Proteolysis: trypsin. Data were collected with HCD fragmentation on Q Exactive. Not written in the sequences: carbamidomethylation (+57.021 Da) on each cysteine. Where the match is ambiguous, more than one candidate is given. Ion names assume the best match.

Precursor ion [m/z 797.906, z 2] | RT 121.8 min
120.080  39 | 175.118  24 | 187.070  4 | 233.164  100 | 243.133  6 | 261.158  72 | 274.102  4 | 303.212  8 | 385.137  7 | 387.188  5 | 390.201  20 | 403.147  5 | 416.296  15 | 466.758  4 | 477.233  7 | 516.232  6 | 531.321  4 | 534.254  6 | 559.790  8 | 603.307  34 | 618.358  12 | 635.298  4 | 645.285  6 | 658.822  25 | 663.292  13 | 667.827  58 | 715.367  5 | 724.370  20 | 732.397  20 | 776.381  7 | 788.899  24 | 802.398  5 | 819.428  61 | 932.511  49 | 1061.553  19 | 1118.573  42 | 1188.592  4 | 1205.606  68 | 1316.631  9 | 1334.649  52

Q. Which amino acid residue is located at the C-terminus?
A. The residue is arginine (R).

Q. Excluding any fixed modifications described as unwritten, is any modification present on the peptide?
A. No reportable modification.

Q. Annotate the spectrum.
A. 175.118 (y1 +R) | 303.212 (y2 +K) | 416.296 (y3 +L) | 531.321 (y4 +D) | 618.358 (y5 +S) | 732.397 (y6 +N) | 819.428 (y7 +S) | 932.511 (y8 +L) | 466.758 (y8++) | 1061.553 (y9 +E) | 1118.573 (y10 +G) | 559.790 (y10++) | 1205.606 (y11 +S) | 603.307 (y11++) | 1334.649 (y12 +E) | 667.827 (y12++) | 724.370 (y13++ +L) | 261.158 (b2 +FL) | 390.201 (b3 +E) | 477.233 (b4 +S) | 534.254 (b5 +G) | 663.292 (b6 +E) | 776.381 (b7 +L) | 715.367 (y6-NH3) | 802.398 (y7-NH3) | 1316.631 (y12-H2O) | 658.822 (y12-H2O++) | 645.285 (b6-H2O) | 233.164 (a2) | 635.298 (a6) | 788.899 (parent-H2O++) | 187.070 (int. GE) | 243.133 (int. LE) | 274.102 (int. ESG) | 387.188 (int. LESG) | 403.147 (int. ESGE) | 120.080 (imm. F)

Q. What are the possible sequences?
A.
1. FLESGELSNSDLKR (secure, 99%)